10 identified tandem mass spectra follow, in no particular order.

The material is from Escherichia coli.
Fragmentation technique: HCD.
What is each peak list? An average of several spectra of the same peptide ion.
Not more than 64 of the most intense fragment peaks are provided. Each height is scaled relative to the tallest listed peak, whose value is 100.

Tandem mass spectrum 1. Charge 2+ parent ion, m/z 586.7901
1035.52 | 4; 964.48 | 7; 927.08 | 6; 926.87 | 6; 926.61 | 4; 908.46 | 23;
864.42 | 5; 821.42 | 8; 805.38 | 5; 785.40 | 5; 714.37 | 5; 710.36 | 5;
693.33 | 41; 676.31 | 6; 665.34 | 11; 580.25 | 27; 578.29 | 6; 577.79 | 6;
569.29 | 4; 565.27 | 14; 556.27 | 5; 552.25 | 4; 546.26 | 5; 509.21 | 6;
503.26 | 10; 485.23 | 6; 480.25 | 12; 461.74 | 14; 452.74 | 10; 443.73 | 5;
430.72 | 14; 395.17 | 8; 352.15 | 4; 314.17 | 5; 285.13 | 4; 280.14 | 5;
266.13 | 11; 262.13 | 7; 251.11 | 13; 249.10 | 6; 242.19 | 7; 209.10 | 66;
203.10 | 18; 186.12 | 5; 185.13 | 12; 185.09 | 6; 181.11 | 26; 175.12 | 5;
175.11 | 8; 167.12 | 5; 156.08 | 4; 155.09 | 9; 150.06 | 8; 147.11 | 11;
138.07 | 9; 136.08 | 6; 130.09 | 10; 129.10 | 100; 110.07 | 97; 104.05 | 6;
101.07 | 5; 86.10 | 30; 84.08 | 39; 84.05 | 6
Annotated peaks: y1 150.06; y2 251.11; y3 352.15; y4 480.25; y9 964.48; y10 1035.52; b2 209.10; b3 280.14; b4 395.17; b5 509.21; b6 580.25; b7 693.33; b8 821.42; b9^2+ 461.74; b3-H2O 262.13; b7-NH3 676.31; b9-H2O^2+ 452.74; b10-H2O^2+ 503.26; a2 181.11; a6 552.25; a7 665.34; precursor-H2O^2+ 577.79; internal TT-CO 175.11; internal TT-H2O 185.09; internal AL 185.13; internal TT 203.10; internal LK 242.19; imm(K-NH3) 84.08; imm(L/I) 86.10; imm(M) 104.05; imm(H) 110.07; precursor-H2O^2+ M+1 578.29
Leading candidate: HAADNALKTTM
Probability correct: 99%
Other candidates: none found

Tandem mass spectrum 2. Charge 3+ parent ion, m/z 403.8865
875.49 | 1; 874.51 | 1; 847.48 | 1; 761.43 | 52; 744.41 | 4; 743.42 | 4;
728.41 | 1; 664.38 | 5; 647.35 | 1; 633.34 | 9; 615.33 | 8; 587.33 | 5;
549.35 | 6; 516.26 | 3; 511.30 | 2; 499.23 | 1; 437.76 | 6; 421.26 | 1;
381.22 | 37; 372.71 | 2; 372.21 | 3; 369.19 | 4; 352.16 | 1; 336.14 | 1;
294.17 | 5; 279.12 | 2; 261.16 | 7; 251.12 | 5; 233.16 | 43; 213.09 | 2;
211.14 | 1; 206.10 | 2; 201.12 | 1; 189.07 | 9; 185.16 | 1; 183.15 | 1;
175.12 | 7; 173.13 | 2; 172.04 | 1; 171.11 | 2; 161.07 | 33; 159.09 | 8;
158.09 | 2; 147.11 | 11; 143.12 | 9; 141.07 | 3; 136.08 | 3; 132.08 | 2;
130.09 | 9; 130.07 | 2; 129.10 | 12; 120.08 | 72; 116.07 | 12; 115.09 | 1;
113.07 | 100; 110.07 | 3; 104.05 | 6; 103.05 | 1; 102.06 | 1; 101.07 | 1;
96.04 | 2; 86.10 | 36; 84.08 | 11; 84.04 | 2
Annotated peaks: y1 147.11; y4 549.35; y5 664.38; y6 761.43; y6^2+ 381.22; y7 874.51; y7^2+ 437.76; y8^2+ 511.30; b2 189.07; b3 336.14; y1-H2O 129.10; y1-NH3 130.09; y5-NH3 647.35; y6-H2O 743.42; y6-NH3 744.41; y6-H2O^2+ 372.21; y6-NH3^2+ 372.71; a2 161.07; internal LP-CO 183.15; internal LP 211.14; internal PD 213.09; internal FL-CO 233.16; internal MF-CO 251.12; internal FL 261.16; internal MF 279.12; internal PDR 369.19; internal PDRF 516.26; internal PDRFV 615.33; imm(K-NH3) 84.08; imm(L/I) 86.10; imm(M) 104.05; imm(F) 120.08
Leading candidate: GMFLPDRFVK
Probability correct: 99%
Other candidates: none found

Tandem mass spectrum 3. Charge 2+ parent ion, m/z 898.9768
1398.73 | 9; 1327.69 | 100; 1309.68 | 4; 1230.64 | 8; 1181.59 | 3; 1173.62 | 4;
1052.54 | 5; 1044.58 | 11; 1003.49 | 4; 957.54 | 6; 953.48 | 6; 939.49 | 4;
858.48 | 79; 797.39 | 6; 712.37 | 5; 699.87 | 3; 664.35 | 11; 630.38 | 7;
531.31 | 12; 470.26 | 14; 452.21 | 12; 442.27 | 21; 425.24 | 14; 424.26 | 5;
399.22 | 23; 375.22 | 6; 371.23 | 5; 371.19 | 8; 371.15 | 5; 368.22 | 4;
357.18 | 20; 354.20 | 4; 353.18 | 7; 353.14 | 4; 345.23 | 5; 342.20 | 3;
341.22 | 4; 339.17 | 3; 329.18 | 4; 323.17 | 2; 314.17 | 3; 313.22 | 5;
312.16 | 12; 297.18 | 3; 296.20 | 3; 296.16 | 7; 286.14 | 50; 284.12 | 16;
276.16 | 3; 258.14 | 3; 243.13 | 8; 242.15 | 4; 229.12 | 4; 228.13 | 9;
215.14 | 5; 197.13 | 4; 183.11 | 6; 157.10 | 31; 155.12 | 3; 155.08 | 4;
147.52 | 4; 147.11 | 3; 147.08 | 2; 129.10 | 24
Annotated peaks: y1 147.11; y2 276.16; y3 375.22; y5 531.31; y6 630.38; y8 858.48; y9 957.54; y10 1044.58; y11 1173.62; y12 1230.64; y13 1327.69; y13^2+ 664.35; y14 1398.73; y14^2+ 699.87; b2 157.10; b3 286.14; b4 399.22; b5 470.26; y13-H2O 1309.68; a2 129.10; a3 258.14; a4 371.23; a5 442.27; internal PG 155.08; internal VP 197.13; internal EL-CO 215.14; internal VE 229.12; internal EL 243.13; internal PGE 284.12; internal ELA-H2O 296.16; internal ELA 314.17; internal VEL 342.20; internal PGES 371.15
Leading candidate: GVELAPGESVPMVGVVEK
Probability correct: 99%
Other candidates: none found

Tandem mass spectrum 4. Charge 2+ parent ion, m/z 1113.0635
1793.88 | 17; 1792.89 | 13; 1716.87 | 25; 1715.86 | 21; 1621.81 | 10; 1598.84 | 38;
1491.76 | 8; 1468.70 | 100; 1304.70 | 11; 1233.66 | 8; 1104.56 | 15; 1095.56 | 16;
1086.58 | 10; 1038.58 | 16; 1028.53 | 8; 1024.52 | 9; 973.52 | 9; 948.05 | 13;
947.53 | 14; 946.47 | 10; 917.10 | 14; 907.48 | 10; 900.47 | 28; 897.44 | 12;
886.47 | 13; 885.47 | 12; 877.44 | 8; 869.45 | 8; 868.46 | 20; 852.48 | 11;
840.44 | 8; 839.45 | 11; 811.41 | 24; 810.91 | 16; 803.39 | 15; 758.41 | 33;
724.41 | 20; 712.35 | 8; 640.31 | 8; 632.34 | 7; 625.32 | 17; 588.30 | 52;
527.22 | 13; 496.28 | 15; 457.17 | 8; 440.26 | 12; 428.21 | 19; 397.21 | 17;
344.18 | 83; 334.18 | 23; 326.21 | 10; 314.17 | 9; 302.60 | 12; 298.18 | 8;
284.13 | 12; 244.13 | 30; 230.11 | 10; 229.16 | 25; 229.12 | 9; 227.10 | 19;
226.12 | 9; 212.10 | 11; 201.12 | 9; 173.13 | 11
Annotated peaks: y5 632.34; y8 973.52; y10 1233.66; y11 1304.70; y17 1792.89; y18^2+ 946.47; b3 334.18; b18 1793.88; precursor-NH3^2+ 1104.56
Leading candidate: GLYVGGSTGEAFLQNVAEREK
Probability correct: 90%
Other candidates: none found

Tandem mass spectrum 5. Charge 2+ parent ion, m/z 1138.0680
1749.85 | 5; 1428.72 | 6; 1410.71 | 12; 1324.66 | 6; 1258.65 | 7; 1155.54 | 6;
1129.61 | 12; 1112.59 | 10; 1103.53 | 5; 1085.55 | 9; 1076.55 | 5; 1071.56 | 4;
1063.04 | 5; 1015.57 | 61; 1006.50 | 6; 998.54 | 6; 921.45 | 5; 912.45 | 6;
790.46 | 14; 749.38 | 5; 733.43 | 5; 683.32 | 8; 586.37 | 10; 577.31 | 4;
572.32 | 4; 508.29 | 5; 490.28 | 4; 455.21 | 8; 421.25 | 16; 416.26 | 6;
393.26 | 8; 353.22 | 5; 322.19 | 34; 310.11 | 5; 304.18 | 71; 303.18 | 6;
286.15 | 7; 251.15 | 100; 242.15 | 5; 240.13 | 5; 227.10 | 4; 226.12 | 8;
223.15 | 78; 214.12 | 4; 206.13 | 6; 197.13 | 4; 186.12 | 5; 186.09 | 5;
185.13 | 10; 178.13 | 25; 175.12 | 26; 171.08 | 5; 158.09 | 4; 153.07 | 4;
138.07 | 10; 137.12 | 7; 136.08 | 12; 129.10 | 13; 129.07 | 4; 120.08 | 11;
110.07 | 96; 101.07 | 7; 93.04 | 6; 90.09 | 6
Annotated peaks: y5 586.37; y7 790.46; b2 251.15; b3 322.19; b4 421.25; b5 508.29; y16-H2O 1749.85; b3-H2O 304.18; b5-H2O 490.28; b6-H2O 577.31; a2 223.15; a4 393.26; internal QG-CO 158.09; internal LA 185.13; internal QG 186.09; internal PQ 226.12; internal LQ 242.15; imm(Q) 101.07; imm(H) 110.07; imm(F) 120.08
Leading candidate: HLAVSSFSMENPQGFGLLQRG
Probability correct: 90%
Other candidates: none found

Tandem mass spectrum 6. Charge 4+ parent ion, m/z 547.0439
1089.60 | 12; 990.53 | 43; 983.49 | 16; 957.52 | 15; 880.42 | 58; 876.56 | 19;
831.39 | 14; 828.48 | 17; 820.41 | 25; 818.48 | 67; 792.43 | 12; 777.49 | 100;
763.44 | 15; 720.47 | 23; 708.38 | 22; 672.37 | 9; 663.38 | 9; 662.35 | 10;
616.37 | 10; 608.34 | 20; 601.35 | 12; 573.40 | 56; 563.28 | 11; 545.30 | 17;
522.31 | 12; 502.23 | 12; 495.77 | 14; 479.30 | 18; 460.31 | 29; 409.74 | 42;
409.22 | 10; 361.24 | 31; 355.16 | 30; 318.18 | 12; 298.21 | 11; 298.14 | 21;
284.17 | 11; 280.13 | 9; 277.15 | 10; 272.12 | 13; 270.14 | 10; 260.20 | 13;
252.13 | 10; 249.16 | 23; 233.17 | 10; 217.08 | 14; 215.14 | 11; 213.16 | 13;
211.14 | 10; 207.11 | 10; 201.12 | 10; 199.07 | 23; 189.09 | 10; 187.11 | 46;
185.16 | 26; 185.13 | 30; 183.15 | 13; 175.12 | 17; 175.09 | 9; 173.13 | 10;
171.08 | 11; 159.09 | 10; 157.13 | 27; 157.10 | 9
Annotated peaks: y4 479.30; y5 608.34; y7 818.48; y7^2+ 409.74; y9 990.53; y9^2+ 495.77; y10 1089.60; y10^2+ 545.30; y17^2+ 957.52; b2 157.10; b3 272.12; b5 563.28; b6 662.35; b8 820.41; b9 983.49; a8 792.43; internal PLEFGK 672.37
Leading candidate: GVDKYVSAYLVGDPLEFGKK
Probability correct: 99%
Other candidates: none found

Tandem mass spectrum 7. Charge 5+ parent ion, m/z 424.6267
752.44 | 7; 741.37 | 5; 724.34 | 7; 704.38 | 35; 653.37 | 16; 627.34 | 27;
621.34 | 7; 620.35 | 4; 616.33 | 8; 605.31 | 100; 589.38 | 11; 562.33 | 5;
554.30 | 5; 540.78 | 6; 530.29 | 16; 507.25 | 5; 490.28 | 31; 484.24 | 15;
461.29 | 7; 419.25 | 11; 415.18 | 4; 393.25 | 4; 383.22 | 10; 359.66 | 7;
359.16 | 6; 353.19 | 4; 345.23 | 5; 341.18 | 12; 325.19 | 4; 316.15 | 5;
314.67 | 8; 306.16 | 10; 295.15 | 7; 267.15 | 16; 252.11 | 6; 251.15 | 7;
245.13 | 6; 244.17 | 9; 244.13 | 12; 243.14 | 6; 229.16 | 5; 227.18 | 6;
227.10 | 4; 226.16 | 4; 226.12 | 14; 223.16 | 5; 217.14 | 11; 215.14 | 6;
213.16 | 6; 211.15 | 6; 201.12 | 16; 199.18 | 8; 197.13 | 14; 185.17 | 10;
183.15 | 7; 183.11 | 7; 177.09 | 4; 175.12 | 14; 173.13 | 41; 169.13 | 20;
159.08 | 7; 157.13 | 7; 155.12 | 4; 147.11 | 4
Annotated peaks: y1 175.12; y3 383.22; y4 530.29; y5 627.34; b2 252.11; b7 724.34; b9^2+ 484.24; b10^2+ 540.78
Leading candidate: HNASNSLKDIAELVPFAHR
Probability correct: 90%
Other candidates: none found

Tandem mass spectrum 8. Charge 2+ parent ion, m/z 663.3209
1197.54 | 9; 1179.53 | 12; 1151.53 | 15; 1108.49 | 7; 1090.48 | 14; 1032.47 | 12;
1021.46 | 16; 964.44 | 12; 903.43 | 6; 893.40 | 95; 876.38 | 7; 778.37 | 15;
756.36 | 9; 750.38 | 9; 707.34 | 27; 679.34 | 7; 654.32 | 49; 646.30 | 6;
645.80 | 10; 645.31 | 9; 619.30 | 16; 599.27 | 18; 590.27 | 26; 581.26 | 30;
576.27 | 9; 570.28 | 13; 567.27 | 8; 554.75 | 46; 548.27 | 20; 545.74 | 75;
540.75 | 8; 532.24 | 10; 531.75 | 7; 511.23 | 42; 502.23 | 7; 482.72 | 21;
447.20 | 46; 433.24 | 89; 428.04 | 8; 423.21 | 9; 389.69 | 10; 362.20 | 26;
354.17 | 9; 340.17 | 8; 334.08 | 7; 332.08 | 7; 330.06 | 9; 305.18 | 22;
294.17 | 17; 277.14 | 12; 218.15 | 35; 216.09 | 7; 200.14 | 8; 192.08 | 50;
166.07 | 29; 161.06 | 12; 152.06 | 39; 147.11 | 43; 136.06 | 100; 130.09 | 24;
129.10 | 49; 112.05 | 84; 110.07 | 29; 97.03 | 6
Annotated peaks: y1 147.11; y2 218.15; y3 305.18; y4 362.20; y5 433.24; y6 548.27; y7 619.30; y8 756.36; y9 903.43; y10 1032.47; b2 294.17; b3 423.21; b4 570.28; b5 707.34; b6 778.37; b6^2+ 389.69; b7 893.40; b7^2+ 447.20; b8 964.44; b8^2+ 482.72; b9 1021.46; b9^2+ 511.23; b10 1108.49; b10^2+ 554.75; b11 1179.53; b11^2+ 590.27; y1-H2O 129.10; y1-NH3 130.09; y2-H2O 200.14; b2-NH3 277.14; b7-NH3 876.38; b9-H2O^2+ 502.23; b10-H2O 1090.48; b10-H2O^2+ 545.74; b11-H2O^2+ 581.26; a5 679.34; a6 750.38; a11 1151.53; precursor-H2O^2+ 654.32; imm(H) 110.07
Leading candidate: HREFHADAGSAK
Probability correct: 99%
Other candidates: none found

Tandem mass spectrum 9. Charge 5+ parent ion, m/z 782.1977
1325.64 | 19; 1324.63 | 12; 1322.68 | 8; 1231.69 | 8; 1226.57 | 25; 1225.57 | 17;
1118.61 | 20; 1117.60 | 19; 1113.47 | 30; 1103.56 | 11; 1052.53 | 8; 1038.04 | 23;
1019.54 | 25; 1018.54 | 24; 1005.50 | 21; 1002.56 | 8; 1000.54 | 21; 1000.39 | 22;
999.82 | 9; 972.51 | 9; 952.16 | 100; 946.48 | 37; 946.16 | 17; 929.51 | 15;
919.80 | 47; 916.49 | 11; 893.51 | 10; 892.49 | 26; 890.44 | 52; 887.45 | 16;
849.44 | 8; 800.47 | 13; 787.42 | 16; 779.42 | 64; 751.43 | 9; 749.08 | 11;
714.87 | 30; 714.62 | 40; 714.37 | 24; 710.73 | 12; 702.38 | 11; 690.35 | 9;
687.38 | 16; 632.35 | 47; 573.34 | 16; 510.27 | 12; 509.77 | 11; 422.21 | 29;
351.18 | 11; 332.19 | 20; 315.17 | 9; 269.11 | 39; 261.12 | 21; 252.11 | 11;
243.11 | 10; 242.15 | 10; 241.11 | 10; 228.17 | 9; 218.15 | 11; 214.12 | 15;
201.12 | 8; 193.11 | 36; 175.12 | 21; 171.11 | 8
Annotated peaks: y1 175.12; y8 972.51; y18^3+ 710.73; y19^3+ 749.08; y20^3+ 787.42; y22^3+ 849.44; b2 252.11; b3 351.18; b4 422.21; b6 632.35; b7 779.42; b9 1052.53; y17-NH3^2+ 1000.54; a7 751.43
Leading candidate: HNVAPIFIC[Carbamidomethyl]PPN[Deamidated]ADDDLLRQIASYGRGYTYLLSR
Probability correct: 90%
Other candidates: none found

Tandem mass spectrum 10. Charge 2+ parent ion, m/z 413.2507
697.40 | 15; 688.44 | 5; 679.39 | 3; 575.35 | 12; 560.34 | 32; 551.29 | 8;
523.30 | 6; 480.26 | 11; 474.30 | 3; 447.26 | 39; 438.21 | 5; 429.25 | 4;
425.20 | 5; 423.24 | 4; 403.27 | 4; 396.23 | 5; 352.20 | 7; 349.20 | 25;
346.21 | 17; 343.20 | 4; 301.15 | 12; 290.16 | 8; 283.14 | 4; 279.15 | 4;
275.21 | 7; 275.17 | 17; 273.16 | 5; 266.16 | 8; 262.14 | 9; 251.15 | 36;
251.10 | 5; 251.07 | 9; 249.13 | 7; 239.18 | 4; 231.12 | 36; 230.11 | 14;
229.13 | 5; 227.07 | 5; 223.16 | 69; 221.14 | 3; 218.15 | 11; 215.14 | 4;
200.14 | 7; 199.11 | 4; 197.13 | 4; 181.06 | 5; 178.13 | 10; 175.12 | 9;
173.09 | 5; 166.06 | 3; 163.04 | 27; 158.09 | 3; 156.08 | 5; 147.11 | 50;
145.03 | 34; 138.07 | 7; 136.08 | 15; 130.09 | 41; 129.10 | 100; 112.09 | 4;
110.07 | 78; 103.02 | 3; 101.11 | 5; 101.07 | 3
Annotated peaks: y1 147.11; y2 218.15; y3 275.17; y4 346.21; y5 447.26; y6 560.34; y7 697.40; y7^2+ 349.20; b2 266.16; b7 679.39; y1-H2O 129.10; y1-NH3 130.09; y2-H2O 200.14; y5-H2O 429.25; b2-NH3 249.13; a1 101.11; internal TAG 230.11; internal TAGA 301.15; internal ITAG 343.20; internal HIT 352.20; internal HITA 423.24; imm(H) 110.07
Leading candidate: KHITAGAK
Probability correct: 85%
Other candidates: something else 15%